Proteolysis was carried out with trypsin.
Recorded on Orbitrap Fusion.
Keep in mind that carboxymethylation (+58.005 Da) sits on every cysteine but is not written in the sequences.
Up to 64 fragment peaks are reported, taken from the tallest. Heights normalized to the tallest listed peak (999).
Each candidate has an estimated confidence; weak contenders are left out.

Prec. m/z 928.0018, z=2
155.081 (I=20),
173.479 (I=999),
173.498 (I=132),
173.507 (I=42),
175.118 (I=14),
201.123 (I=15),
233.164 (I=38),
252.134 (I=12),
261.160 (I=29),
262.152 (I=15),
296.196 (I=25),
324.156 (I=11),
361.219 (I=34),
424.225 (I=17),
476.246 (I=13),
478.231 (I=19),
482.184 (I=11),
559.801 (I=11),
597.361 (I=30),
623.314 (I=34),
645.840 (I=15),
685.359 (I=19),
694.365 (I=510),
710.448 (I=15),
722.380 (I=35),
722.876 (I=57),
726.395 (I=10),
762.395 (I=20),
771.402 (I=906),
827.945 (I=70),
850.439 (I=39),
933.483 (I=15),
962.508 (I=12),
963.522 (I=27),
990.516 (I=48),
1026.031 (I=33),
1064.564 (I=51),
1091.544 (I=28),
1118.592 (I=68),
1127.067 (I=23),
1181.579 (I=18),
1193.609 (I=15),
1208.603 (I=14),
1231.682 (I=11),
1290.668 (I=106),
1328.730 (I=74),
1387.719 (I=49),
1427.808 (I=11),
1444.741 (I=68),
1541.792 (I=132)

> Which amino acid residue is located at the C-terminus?
Arginine (R)

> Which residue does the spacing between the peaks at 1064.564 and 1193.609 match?
Observed difference: 129.045. Matching residue: glutamate (E). Residue mass: 129.043.

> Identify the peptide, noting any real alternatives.
ISIPGPPETLQVFDVSR, firm

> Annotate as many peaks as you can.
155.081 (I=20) internal PG,
173.479 (I=999) unknown,
173.498 (I=132) unknown,
173.507 (I=42) unknown,
175.118 (I=14) y1,
201.123 (I=15) b2,
233.164 (I=38) unknown,
252.134 (I=12) internal PGP,
261.160 (I=29) unknown,
262.152 (I=15) y2,
296.196 (I=25) b3-H2O,
324.156 (I=11) internal PPE,
361.219 (I=34) y3,
424.225 (I=17) unknown,
476.246 (I=13) y4,
478.231 (I=19) internal PGPPE,
482.184 (I=11) unknown,
559.801 (I=11) unknown,
597.361 (I=30) unknown,
623.314 (I=34) y5,
645.840 (I=15) y11++,
685.359 (I=19) y12-H2O++,
694.365 (I=510) y12++,
710.448 (I=15) unknown,
722.380 (I=35) y6,
722.876 (I=57) y13++,
726.395 (I=10) unknown,
762.395 (I=20) y14-H2O++,
771.402 (I=906) y14++,
827.945 (I=70) y15++,
850.439 (I=39) y7,
933.483 (I=15) unknown,
962.508 (I=12) unknown,
963.522 (I=27) y8,
990.516 (I=48) unknown,
1026.031 (I=33) unknown,
1064.564 (I=51) y9,
1091.544 (I=28) unknown,
1118.592 (I=68) unknown,
1127.067 (I=23) unknown,
1181.579 (I=18) unknown,
1193.609 (I=15) y10,
1208.603 (I=14) unknown,
1231.682 (I=11) unknown,
1290.668 (I=106) y11,
1328.730 (I=74) unknown,
1387.719 (I=49) y12,
1427.808 (I=11) unknown,
1444.741 (I=68) y13,
1541.792 (I=132) y14

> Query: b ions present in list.
b2.